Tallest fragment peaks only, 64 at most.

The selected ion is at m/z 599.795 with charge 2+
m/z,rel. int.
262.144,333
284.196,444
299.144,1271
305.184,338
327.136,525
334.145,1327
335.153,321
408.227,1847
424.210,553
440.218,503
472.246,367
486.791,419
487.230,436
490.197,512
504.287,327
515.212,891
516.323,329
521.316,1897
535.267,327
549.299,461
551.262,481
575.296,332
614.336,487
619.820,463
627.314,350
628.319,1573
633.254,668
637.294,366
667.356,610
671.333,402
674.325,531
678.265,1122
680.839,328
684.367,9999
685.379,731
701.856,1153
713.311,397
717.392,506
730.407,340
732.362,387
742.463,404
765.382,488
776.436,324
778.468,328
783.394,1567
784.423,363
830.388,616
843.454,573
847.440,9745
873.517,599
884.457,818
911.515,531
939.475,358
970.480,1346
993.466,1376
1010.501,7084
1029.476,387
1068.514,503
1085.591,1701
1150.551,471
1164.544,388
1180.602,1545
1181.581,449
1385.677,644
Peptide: STYYYIFNK 99%
Theoretical neutral mass: 1197.5706 Da; Bonds covered: 5 of 8; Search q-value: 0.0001; Neutral mass: 1197.575 Da
Identified fragments: 327.136 (internal YY) | 334.145 (b(3)-H2O) | 408.227 (y(3)) | 440.218 (internal YYI) | 490.197 (internal YYY) | 504.287 (y(4)-NH3) | 515.212 (b(4)) | 521.316 (y(4)) | 667.356 (y(5)-NH3) | 678.265 (b(5)) | 684.367 (y(5)) | 847.440 (y(6)) | 993.466 (y(7)-NH3) | 1010.501 (y(7))

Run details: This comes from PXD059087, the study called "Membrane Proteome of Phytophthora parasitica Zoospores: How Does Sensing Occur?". Organism of origin: Phytophthora nicotianae. The sample: material: zoospore flagella membrane fraction; time: zoospore stage; medium: V8 liquid medium, then 2% water agar for 7 days, zoospores released in water; extract: membrane-enriched (Mem-PER), SDS-PAGE gel band in-gel tryptic digest. Proteolysis was carried out with trypsin. Data acquired on timsTOF Pro.